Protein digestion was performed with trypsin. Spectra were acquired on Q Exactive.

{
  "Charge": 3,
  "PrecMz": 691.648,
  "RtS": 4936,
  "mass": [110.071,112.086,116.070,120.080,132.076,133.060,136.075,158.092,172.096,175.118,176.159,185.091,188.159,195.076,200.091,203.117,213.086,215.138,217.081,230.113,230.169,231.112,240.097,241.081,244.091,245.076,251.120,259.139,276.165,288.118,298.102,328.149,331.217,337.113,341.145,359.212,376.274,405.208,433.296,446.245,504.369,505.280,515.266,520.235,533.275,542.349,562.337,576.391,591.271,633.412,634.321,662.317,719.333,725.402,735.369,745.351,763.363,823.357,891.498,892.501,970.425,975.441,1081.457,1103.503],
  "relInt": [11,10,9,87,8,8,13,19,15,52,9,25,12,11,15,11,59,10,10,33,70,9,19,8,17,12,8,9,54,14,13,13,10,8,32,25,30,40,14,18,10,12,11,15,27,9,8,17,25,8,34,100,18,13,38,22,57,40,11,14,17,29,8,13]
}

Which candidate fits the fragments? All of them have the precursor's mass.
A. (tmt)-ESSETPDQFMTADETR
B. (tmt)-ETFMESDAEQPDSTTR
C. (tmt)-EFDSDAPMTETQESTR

The answer is A, (tmt)-ESSETPDQFMTADETR. In terms of matched b and y ions, the counts are 14 for A, 3 for B and 4 for C.

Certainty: 0.99
Fragment annotation:
b4: 662.317
immonium F: 120.080
cleaved tag: 230.169
int(PD): 213.086
b5: 763.363
y2: 276.165
y1: 175.118
y7: 823.357
y3: 405.208
a5: 735.369
a4: 634.321
int(PDQ): 341.145
b7: 975.441
b3: 533.275
b1: 359.212
int(PD-CO): 185.091
y5: 591.271
b5-H2O: 745.351
y1-NH3: 158.092
b2: 446.245
y8: 970.425
int(DQ): 244.091
y4: 520.235
int(TAD): 288.118
int(ETP): 328.149
b8: 1103.503
a3: 505.280
int(DE): 245.076
b3-H2O: 515.266
int(SE): 217.081
immonium R-NH3: 112.086
a1: 331.217
y2-NH3: 259.139
y9-NH3: 1081.457